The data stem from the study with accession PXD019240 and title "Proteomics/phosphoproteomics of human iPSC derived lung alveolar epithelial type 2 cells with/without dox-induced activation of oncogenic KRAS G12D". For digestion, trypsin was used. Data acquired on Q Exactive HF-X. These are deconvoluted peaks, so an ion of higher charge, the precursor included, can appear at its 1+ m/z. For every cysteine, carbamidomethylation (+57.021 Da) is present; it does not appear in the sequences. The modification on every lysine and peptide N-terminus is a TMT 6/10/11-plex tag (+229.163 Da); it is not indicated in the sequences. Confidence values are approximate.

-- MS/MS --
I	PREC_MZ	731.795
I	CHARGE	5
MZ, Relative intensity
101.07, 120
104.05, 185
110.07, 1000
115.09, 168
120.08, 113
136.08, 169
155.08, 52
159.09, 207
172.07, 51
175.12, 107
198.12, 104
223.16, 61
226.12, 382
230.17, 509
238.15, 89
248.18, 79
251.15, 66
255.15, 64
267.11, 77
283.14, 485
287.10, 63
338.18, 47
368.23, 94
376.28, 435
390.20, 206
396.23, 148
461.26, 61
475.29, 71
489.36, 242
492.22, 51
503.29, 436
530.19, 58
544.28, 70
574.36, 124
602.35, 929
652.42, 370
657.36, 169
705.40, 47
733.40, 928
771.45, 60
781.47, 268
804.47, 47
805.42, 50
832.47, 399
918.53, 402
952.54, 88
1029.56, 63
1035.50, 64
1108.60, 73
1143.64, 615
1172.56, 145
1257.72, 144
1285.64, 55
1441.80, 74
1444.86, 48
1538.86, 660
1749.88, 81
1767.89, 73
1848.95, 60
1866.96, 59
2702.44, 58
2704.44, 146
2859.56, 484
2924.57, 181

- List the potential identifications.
  CIVMVPQWGTHQTVHLPGQLPQHEYLK (confidence 99%)

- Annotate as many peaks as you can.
  376.28 [y1] | 489.36 [y2] | 652.42 [y3] | 781.47 [y4] | 918.53 [y5] | 1143.64 [y7] | 1441.80 [y10] | 1538.86 [y11] | 390.20 [b1] | 503.29 [b2] | 602.35 [b3] | 733.40 [b4] | 832.47 [b5] | 1767.89 [b13] | 1866.96 [b14] | 1029.56 [y6-NH3] | 1749.88 [b13-H2O] | 1848.95 [b14-H2O] | 475.29 [a2] | 574.36 [a3] | 705.40 [a4] | 804.47 [a5] | 155.08 [internal PG] | 198.12 [internal PQ-CO] | 223.16 [internal HL-CO] | 226.12 [internal PQ] | 251.15 [internal HL] | 267.11 [internal HE] | 283.14 [internal PGQ] | 338.18 [internal TVH] | 396.23 [internal LPGQ] | 492.22 [internal PQHE] | 101.07 [imm Q] | 104.05 [imm M] | 110.07 [imm H] | 136.08 [imm Y] | 159.09 [imm W] | 230.17 [cleaved tag]

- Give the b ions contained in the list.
  b1, b2, b3, b4, b5, b13 and b14.

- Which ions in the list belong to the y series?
  y1, y2, y3, y4, y5, y7, y10 and y11.